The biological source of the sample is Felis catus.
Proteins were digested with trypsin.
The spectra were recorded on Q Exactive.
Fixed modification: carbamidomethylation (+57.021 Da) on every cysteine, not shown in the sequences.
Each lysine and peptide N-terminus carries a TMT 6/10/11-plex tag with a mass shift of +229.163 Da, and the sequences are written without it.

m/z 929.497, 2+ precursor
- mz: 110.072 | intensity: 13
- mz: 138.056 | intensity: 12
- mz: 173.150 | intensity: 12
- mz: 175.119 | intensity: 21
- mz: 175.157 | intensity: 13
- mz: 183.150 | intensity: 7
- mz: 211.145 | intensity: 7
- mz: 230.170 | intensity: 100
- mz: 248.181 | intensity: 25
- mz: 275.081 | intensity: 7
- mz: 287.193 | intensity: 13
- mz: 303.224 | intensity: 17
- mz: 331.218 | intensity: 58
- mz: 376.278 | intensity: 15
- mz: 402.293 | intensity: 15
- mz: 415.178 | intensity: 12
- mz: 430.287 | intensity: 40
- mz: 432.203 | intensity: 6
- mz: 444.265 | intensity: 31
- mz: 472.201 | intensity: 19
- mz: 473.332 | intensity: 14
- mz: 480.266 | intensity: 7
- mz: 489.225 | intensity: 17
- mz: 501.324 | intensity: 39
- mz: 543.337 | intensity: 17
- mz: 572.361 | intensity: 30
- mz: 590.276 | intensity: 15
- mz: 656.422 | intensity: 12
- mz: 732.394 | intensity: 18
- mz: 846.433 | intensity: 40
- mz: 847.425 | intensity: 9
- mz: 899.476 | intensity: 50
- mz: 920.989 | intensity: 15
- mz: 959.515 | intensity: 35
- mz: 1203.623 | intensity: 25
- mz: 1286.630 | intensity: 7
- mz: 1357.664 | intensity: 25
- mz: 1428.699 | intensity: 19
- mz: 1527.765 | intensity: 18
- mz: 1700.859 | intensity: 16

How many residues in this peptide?
It contains 15 residues.

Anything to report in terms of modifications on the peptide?
No, none.

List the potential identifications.
TVAACNLPIVTGPCR (prob. 99%)

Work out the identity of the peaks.
175.119 = y1, 183.150 = int LP-CO, 211.145 = int LP, 230.170 = cleaved tag, 275.081 = int CN, 303.224 = a1, 331.218 = b1, 402.293 = a2, 415.178 = y3-NH3, 430.287 = b2, 432.203 = y3, 472.201 = y4-NH3, 473.332 = a3, 489.225 = y4, 501.324 = b3, 572.361 = b4, 590.276 = y5, 732.394 = b5, 846.433 = b6, 899.476 = y8, 920.989 = precursor-NH3²⁺, 959.515 = b7, 1286.630 = y11, 1357.664 = y12, 1428.699 = y13, 1527.765 = y14

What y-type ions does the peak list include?
y1, y3, y4, y5, y8, y11, y12, y13 and y14.